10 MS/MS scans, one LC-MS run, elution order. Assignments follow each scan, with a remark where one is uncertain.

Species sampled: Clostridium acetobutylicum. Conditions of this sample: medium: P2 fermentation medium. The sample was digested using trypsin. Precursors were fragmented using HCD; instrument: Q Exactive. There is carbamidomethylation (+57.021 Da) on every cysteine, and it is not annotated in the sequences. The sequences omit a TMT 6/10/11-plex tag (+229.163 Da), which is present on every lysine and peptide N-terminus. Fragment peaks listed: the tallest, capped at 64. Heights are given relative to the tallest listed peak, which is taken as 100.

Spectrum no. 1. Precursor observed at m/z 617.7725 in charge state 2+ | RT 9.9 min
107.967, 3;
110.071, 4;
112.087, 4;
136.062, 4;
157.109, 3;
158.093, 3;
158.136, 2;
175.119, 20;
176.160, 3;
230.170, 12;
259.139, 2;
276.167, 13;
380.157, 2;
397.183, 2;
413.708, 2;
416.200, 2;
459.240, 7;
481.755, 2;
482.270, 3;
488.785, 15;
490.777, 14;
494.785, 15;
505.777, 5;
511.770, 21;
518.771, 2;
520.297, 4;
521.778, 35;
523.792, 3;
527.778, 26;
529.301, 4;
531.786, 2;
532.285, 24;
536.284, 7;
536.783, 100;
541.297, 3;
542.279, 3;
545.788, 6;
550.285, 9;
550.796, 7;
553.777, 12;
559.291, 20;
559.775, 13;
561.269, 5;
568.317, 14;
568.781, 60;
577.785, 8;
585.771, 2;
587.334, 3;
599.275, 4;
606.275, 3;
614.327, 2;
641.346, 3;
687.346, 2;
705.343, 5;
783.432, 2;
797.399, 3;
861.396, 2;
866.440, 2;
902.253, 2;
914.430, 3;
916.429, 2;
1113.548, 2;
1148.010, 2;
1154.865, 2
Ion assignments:
175.119 y1 +R
276.167 y2 +T
459.240 b2 +ND
606.275 b3 +M[Oxidation]
705.343 b4 +V
157.109 y1-H2O
158.093 y1-NH3
259.139 y2-NH3
397.183 y7-H3PO4²⁺
542.279 b3-CH4SO
641.346 b4-CH4SO
861.396 b6-H3PO4
568.781 precursor-H3PO4²⁺
585.771 precursor-CH4SO²⁺
112.087 imm R-NH3
230.170 cleaved tag
Candidate: NDM[Oxidation]VSS[Phospho]TR (medium) or NDM[Oxidation]VS[Phospho]STR (very low)
Source protein: Riboflavin biosynthesis protein (CA_C1806, Q97I47); Position in protein: 158-165

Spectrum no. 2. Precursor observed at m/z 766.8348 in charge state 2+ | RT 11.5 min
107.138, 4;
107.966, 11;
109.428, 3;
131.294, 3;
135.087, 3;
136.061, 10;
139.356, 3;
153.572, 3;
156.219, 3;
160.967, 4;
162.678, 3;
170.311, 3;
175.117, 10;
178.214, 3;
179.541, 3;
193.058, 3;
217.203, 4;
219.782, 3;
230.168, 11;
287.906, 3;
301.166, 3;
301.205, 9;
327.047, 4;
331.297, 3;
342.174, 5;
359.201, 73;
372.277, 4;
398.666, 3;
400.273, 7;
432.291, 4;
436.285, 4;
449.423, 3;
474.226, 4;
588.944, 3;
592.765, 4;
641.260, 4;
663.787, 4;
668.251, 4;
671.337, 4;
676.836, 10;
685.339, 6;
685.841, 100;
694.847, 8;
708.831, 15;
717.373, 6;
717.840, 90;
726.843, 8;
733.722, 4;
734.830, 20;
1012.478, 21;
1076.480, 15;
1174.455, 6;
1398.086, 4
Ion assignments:
175.117 y1 +R
359.201 y3 +PS
474.226 y4 +D
301.205 b1 +A
400.273 b2 +V
1174.455 b10
342.174 y3-NH3
1076.480 b10-H3PO4
372.277 a2
717.840 precursor-H3PO4²⁺
734.830 precursor-CH4SO²⁺
230.168 cleaved tag
Candidate: AVGS[Phospho]M[Oxidation]GGSSDPSR (low) or AVGSM[Oxidation]GGSS[Phospho]DPSR (very low) or AVGSM[Oxidation]GGS[Phospho]SDPSR (very low)
Source protein: Large ribosomal subunit protein uL3 (rplC, Q97EH8); Position in protein: 142-154

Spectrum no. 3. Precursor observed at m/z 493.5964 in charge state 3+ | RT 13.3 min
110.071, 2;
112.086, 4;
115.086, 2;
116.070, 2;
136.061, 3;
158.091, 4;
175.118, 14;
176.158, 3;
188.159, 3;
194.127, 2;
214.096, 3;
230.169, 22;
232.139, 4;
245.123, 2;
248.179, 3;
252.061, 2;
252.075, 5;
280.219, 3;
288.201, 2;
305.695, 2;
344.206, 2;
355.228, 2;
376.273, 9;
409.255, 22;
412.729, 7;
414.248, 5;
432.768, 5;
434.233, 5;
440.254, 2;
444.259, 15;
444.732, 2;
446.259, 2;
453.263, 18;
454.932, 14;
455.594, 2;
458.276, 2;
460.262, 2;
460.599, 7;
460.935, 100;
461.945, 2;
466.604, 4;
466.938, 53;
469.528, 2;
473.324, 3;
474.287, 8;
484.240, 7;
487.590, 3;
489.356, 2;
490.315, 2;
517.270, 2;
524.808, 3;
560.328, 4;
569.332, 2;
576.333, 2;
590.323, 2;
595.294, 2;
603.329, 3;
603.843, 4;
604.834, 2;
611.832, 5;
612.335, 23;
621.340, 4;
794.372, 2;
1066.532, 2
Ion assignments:
175.118 y1 +R
434.233 y4 +TAS
432.768 b3²⁺ +KYN
158.091 y1-NH3
245.123 y2-NH3
517.270 y5-H3PO4
794.372 y7-H3PO4
474.287 b4-H3PO4²⁺
524.808 b5-H3PO4²⁺
560.328 b6-H3PO4²⁺
603.843 b7-H3PO4²⁺
460.935 precursor-H3PO4³⁺
487.590 precursor-H2O³⁺
112.086 imm R-NH3
230.169 cleaved tag
Candidate: KYNT[Phospho]TASR (fairly high)
PTMs: phosphorylation on T4; Matched intensity: 40%; Source protein: Stage 0 sporulation protein A homolog (spo0A, P58253); Position in protein: 218-225

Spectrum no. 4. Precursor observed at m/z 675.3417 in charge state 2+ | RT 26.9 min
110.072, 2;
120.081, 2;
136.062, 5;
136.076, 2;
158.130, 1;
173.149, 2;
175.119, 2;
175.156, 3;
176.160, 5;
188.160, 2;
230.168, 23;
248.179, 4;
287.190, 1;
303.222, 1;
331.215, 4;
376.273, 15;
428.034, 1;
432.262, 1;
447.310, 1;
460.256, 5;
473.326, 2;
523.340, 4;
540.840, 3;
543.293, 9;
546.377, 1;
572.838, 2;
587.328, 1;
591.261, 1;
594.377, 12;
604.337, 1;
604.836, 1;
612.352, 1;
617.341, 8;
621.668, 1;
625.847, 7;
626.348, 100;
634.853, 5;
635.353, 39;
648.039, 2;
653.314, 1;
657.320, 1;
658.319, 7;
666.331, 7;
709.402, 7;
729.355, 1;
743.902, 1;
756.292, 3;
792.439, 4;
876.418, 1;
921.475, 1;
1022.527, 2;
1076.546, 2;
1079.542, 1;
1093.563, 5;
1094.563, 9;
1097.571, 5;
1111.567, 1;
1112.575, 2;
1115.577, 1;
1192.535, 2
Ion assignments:
376.273 y1 +K
523.340 y2 +F
594.377 y3 +A
709.402 y4 +D
331.215 b1 +T
460.256 b2 +E
756.292 b4 +T[Phospho]D
792.439 y5-H3PO4
921.475 y6-H3PO4
543.293 b3-H3PO4
658.319 b4-H3PO4
729.355 b5-H3PO4
876.418 b6-H3PO4
303.222 a1
432.262 a2
626.348 precursor-H3PO4²⁺
666.331 precursor-H2O²⁺
120.081 imm F
230.168 cleaved tag
Candidate: TET[Phospho]DAFK (high)
PTMs: phosphorylation on T3; Matched intensity: 59%; Source protein: Uncharacterized protein, YceG B.subtilis homolog (CA_C2993, Q97EW3); Position in protein: 12-18

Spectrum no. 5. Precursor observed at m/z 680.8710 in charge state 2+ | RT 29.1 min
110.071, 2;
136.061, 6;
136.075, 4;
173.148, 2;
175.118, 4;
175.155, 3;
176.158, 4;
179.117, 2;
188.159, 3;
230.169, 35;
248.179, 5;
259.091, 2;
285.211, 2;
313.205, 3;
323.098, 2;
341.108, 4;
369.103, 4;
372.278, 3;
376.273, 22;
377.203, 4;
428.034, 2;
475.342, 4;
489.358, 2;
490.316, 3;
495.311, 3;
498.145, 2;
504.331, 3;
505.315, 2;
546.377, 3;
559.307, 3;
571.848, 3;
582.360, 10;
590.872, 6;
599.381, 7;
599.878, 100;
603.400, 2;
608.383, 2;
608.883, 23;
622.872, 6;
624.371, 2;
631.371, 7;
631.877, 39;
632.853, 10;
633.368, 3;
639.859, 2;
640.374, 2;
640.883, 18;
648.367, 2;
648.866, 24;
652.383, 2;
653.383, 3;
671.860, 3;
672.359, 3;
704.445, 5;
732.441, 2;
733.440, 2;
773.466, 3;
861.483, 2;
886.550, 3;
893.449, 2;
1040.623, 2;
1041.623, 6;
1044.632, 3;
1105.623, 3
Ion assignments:
376.273 y1 +K
475.342 y2 +V
546.377 y3 +A
704.445 y5 +AS
377.203 b1 +M[Oxidation]
773.466 y6-H3PO4
886.550 y7-H3PO4
559.307 b3-H3PO4
631.877 precursor-H3PO4²⁺
648.866 precursor-CH4SO²⁺
671.860 precursor-H2O²⁺
230.169 cleaved tag
672.359 precursor-H2O²⁺+i
Candidate: M[Oxidation]IS[Phospho]ASAVK (high)
PTMs: oxidation on M1 and phosphorylation on S3; Matched intensity: 33%; Source protein: Elongation factor Ts (tsf, Q97I65); Position in protein: 1-8

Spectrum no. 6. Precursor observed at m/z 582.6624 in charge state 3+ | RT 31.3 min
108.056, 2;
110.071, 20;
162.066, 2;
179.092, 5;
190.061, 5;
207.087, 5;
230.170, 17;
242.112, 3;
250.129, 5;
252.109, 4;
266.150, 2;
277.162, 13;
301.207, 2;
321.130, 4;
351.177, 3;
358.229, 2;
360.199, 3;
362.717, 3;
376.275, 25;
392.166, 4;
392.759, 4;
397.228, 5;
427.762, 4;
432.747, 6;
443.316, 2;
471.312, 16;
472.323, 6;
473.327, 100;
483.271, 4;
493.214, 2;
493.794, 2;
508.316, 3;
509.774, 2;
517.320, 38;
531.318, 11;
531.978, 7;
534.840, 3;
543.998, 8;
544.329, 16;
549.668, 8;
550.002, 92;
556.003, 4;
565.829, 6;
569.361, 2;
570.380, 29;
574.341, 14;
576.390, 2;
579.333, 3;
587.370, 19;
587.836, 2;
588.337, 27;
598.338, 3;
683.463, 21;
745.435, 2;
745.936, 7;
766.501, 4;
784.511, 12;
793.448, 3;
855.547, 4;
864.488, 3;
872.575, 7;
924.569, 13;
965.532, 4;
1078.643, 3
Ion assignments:
376.275 y1 +K
473.327 y2 +P
587.370 y3 +N
362.717 y4²⁺ +H
301.207 b1 +A
358.229 b2 +G
471.312 b3 +I
570.380 b4 +V
683.463 b5 +I
784.511 b6 +T
855.547 b7 +A
569.361 y3-H2O
793.448 y5-H3PO4
397.228 y5-H3PO4²⁺
864.488 y6-H3PO4
432.747 y6-H3PO4²⁺
965.532 y7-H3PO4
483.271 y7-H3PO4²⁺
766.501 b6-H2O
924.569 b8-H3PO4
531.318 b9-H3PO4²⁺
588.337 b10-H3PO4²⁺
443.316 a3
550.002 precursor-H3PO4³⁺
252.109 internal-HN
110.071 imm H
230.170 cleaved tag
Candidate: AGIVITAS[Phospho]HNPK (high)
PTMs: phosphorylation on S8; Matched intensity: 68%; Source protein: Phosphoglucomutase (CA_C2337, Q97GM9); Position in protein: 135-146

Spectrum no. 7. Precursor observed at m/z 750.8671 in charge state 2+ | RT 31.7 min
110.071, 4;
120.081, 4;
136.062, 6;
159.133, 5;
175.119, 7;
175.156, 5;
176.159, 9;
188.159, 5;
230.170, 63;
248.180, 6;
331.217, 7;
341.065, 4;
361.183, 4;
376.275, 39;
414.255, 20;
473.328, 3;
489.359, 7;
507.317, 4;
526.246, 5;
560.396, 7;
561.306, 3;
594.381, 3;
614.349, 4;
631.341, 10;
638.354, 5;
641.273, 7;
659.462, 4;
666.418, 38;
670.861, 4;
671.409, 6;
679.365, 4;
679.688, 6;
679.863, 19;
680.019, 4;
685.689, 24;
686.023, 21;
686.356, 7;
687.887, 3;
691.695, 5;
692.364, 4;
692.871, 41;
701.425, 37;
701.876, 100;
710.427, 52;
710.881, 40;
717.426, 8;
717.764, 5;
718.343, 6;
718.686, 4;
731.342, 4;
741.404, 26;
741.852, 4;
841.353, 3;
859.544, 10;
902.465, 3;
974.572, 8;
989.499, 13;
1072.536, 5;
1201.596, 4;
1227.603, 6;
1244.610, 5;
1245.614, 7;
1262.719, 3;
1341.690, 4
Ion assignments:
376.275 y1 +K
507.317 y2 +M
638.354 y3 +M
902.465 y5 +TY
989.499 y6 +S
331.217 b1 +T
1072.536 y7-H3PO4
414.255 b2-H3PO4
701.876 precursor-H3PO4²⁺
741.852 precursor-H2O²⁺
230.170 cleaved tag
Candidate: TT[Phospho]STYMMK (high)
PTMs: phosphorylation on T2; Matched intensity: 33%; Source protein: UDP-N-acetylmuramoyl-L-alanyl-D-glutamate--2,6-diaminopimelate ligase 1 (murE1, Q97H84); Position in protein: 115-122

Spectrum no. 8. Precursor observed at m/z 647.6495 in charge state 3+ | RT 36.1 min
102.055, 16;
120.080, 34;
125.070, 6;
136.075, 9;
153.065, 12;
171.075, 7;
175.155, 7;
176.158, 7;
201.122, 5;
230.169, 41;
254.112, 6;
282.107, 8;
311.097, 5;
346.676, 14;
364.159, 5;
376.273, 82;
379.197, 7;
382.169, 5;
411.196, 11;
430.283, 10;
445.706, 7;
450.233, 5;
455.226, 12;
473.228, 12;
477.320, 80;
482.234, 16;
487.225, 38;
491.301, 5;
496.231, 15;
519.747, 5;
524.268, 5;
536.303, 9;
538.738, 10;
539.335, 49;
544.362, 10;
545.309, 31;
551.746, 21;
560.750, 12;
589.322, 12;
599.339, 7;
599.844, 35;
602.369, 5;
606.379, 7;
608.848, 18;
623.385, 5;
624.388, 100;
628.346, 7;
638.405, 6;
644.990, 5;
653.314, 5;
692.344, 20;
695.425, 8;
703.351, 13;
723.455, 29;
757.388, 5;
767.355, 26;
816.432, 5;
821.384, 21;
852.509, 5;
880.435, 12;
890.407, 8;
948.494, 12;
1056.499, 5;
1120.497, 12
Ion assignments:
376.273 y1 +K
477.320 y2 +T
624.388 y3 +F
723.455 y4 +V
430.283 b2 +TV
545.309 b3 +D
692.344 b4 +M[Oxidation]
821.384 b5 +E
606.379 y3-H2O
628.346 b4-CH4SO
757.388 b5-CH4SO
890.407 b6-H3PO4
1120.497 b8-H3PO4
102.055 imm E
120.080 imm F
230.169 cleaved tag
Candidate: TVDM[Oxidation]ES[Phospho]TEVFTK (fairly high) or TVDM[Oxidation]EST[Phospho]EVFTK (very low)
PTMs: oxidation on M4 and phosphorylation on S6; Matched intensity: 49%; Source protein: Alpha-S2-casein (CSN1S2, P02663); Position in protein: 153-164

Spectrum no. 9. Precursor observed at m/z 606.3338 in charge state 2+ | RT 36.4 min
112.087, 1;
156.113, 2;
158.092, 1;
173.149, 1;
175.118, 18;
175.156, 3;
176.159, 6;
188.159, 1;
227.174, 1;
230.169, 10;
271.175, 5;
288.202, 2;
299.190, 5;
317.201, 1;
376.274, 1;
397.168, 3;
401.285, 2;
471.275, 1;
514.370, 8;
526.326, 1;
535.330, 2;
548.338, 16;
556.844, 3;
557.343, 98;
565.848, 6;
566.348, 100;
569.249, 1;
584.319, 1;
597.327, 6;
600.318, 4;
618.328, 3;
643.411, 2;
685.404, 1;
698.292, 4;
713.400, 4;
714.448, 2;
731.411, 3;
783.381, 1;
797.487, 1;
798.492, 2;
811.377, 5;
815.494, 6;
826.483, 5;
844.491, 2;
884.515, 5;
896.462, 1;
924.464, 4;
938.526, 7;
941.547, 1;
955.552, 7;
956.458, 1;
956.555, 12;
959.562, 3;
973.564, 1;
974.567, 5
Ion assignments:
175.118 y1 +R
288.202 y2 +I
401.285 y3 +I
514.370 y4 +L
643.411 y5 +E
714.448 y6 +A
815.494 y7 +T
397.168 b1 +S[Phospho]
569.249 b3 +TA
698.292 b4 +E
811.377 b5 +L
924.464 b6 +I
158.092 y1-NH3
271.175 y2-NH3
797.487 y7-H2O
471.275 b3-H3PO4
600.318 b4-H3PO4
713.400 b5-H3PO4
826.483 b6-H3PO4
783.381 a5
896.462 a6
557.343 precursor-H3PO4²⁺
597.327 precursor-H2O²⁺
227.174 internal-LI
112.087 imm R-NH3
230.169 cleaved tag
Candidate: S[Phospho]TAELIIR (fairly high)
PTMs: phosphorylation on S1; Matched intensity: 50%; Source protein: Possible transcriptional regulator, containing DNA-binding domain of xre family (CA_C3695, Q97CZ4); Position in protein: 48-55

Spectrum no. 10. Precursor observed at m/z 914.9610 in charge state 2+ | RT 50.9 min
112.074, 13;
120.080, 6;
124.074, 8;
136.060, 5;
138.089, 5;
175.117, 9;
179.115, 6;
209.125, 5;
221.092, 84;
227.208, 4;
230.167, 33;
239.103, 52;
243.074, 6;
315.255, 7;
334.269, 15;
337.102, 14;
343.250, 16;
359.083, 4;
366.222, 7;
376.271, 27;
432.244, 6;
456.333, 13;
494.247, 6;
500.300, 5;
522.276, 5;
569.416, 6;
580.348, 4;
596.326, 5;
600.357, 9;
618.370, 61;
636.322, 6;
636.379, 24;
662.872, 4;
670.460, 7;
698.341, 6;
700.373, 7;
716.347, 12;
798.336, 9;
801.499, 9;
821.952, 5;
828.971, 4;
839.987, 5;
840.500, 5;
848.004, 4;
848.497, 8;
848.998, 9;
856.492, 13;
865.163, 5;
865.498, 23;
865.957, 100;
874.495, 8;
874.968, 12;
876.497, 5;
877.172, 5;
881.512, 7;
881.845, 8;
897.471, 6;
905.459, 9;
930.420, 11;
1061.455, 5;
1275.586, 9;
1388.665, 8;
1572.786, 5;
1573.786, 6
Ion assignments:
175.117 y1 +R
343.250 b1 +L
456.333 b2 +I
569.416 b3 +L
670.460 b4 +T
801.499 b5 +M
930.420 y8-H3PO4
1061.455 y9-H3PO4
1275.586 y11-H3PO4
1388.665 y12-H3PO4
315.255 a1
865.957 precursor-H3PO4²⁺
230.167 cleaved tag
Candidate: LILTMPET[Phospho]MSVER (low) or LILTMPETMS[Phospho]VER (low)
Source protein: Cysteine synthase (cysK, Q97GY0); Position in protein: 93-105